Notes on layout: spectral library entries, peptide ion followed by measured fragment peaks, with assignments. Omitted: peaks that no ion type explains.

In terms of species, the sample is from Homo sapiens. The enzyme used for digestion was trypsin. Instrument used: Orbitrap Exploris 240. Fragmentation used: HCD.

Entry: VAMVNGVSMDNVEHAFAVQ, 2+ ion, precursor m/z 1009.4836
<peaks>
171.113 = 94.8 [b_2]
246.146 = 35.5 [y_2]
271.140 = 38.6 [internal-VNG]
302.153 = 100.0 [b_3]
370.211 = 15.0 [internal-VNGV]
555.260 = 32.0 [b_6-NH3]
572.292 = 34.6 [b_6]
672.338 = 30.5 [y_6]
1000.455 = 22.0 [prec-H2O²⁺]
1014.483 = 18.5 [y_9]
1260.559 = 21.3 [y_11]
1347.599 = 86.9 [y_12]
1503.709 = 41.1 [y_14]
1537.663 = 19.1 [b_15-NH3]
1617.715 = 57.7 [y_15]
1701.741 = 18.8 [b_16]
</peaks>
Reliability: 99%